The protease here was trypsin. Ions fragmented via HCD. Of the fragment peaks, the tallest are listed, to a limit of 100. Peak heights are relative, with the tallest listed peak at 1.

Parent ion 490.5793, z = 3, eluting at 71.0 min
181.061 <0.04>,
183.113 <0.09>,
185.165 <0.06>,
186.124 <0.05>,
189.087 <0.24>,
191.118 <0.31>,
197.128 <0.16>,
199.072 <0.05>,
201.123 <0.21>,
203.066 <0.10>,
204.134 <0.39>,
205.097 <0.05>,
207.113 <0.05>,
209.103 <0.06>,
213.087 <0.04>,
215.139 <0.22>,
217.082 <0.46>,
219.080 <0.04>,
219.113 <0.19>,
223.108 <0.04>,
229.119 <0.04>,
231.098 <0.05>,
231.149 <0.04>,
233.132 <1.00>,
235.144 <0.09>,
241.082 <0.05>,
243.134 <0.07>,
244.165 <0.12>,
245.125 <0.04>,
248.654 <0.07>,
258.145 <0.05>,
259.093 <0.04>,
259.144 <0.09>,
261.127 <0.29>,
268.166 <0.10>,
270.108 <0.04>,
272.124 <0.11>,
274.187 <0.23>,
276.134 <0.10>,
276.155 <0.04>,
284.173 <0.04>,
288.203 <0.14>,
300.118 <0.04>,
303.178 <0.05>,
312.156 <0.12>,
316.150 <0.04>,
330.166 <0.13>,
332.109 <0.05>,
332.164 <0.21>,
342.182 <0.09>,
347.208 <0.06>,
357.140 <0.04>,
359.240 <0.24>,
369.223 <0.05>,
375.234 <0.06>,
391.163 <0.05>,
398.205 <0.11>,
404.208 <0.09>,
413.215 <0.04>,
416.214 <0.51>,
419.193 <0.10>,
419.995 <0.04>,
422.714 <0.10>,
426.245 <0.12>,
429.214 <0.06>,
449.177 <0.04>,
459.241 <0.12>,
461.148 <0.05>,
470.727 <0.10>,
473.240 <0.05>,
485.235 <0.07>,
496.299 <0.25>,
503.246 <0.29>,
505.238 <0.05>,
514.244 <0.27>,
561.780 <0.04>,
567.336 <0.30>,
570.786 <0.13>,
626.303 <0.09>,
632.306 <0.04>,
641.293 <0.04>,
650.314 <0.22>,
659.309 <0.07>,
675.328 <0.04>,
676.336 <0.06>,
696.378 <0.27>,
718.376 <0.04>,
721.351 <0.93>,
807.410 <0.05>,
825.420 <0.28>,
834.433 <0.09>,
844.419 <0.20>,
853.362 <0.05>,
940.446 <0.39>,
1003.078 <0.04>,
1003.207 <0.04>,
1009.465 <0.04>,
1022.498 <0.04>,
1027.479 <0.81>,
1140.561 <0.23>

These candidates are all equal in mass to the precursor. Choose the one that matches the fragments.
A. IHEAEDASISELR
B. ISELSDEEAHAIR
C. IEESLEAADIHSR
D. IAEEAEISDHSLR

(B)
Count of matched b and y ions: 2 for A, 17 for B, 1 for C and 3 for D.

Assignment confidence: confident, 99%
Ion assignments: y2 +IR at 288.203, y3 +A at 359.240, y4 +H at 496.299, y4^2 at 248.654, y5 +A at 567.336, y5^2 at 284.173, y6 +E at 696.378, y7 +E at 825.420, y7^2 at 413.215, y8 +D at 940.446, y8^2 at 470.727, y9 +S at 1027.479, y9^2 at 514.244, y10 +L at 1140.561, y10^2 at 570.786, b2 +IS at 201.123, b3 +E at 330.166, y7-H2O at 807.410, y7-H2O^2 at 404.208, y9-H2O at 1009.465, y9-H2O^2 at 505.238, y10-H2O^2 at 561.780, y11-H2O^2 at 626.303, b2-H2O at 183.113, b3-H2O at 312.156, internal LSD at 316.150, internal SDE at 332.109, internal SDEE at 461.148
Likely co-fragmented peptide: M[Oxidation]IAFSPDGK [z=2] - y2 at 204.134, b2 at 261.127, b3 at 332.164, y4 at 416.214, y5 at 503.246, y6 at 650.314, y7 at 721.351, y8 at 834.433